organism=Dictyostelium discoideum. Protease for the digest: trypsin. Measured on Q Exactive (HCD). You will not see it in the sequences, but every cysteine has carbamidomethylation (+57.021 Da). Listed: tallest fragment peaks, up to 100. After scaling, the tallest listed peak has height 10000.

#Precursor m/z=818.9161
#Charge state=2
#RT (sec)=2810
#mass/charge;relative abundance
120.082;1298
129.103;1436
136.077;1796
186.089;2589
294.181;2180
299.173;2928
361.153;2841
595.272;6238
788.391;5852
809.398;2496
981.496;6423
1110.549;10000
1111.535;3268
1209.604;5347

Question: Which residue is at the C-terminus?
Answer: Residue: lysine (K).

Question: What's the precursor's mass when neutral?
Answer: Neutral mass: 1635.818 Da; formula: (m/z − 1.00728) × 2.

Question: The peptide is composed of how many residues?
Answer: It contains 15 residues.

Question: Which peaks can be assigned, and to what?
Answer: imm F = 120.08; y1-H2O = 129.10; GQ internal = 186.09; y2 = 294.18; b3 = 299.17; y5 = 595.27; y7 = 809.40; y9 = 981.50; y10 = 1110.55; y11 = 1209.60

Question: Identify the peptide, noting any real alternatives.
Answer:
#1 IGQEVEATTLGDEFK (0.99)

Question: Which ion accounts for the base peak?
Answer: The signal at m/z 1110.549 is annotated y10: the last 10 residues (EATTLGDEFK), charge 1+.

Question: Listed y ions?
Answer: y2, y5, y7, y9, y10 and y11.

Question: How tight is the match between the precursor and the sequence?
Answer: The computed m/z is 818.9069; the error is therefore +11.3 ppm.